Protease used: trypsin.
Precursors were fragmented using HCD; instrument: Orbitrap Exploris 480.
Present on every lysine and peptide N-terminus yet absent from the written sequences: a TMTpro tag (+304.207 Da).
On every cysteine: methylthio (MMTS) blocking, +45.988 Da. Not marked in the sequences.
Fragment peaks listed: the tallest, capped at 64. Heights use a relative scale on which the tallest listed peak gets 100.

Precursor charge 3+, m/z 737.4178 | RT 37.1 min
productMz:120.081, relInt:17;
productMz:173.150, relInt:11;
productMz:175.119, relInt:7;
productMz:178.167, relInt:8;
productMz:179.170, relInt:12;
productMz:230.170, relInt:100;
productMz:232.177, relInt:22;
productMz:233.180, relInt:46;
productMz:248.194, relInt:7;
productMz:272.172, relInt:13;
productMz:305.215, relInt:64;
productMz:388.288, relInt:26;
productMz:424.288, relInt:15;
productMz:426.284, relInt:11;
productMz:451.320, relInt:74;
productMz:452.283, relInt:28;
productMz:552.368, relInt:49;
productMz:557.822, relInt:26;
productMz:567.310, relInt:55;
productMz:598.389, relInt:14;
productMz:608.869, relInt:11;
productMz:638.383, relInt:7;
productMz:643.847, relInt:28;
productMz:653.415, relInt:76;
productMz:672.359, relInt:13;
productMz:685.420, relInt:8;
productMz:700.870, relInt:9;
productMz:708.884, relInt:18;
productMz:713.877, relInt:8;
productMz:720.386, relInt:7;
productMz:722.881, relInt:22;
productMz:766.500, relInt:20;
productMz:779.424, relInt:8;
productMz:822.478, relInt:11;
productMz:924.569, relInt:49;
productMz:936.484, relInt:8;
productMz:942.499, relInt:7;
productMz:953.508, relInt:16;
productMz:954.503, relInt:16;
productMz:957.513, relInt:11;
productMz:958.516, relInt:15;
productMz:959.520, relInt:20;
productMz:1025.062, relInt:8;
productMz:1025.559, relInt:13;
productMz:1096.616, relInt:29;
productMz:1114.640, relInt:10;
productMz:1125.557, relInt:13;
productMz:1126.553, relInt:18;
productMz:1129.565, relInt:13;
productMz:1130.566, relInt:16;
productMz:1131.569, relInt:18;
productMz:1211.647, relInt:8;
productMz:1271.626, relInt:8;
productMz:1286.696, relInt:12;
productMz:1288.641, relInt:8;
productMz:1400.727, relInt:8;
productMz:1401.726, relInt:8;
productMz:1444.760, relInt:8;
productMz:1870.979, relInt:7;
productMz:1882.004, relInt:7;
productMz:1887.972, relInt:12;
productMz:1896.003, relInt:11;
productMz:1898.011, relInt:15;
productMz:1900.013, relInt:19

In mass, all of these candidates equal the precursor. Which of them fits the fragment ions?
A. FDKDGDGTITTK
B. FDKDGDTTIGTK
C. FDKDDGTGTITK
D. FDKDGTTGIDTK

The answer is A, FDKDGDGTITTK. A count of matched b and y ions gives 18 for A, 12 for B, 15 for C and 9 for D.

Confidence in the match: 99%
Interpreted peaks:
451.320: y(1)
552.368: y(2)
653.415: y(3)
766.500: y(4)
924.569: y(6)
1096.616: y(8)
1211.647: y(9)
822.478: y(10)++
452.283: b(1)
567.310: b(2)
1114.640: b(4)
557.822: b(4)++
1286.696: b(6)
643.847: b(6)++
672.359: b(7)++
1444.760: b(8)
722.881: b(8)++
779.424: b(9)++
713.877: b(8)-H2O++
424.288: a(1)
720.386: internal-DKDG
120.081: Imm-F
305.215: tag ion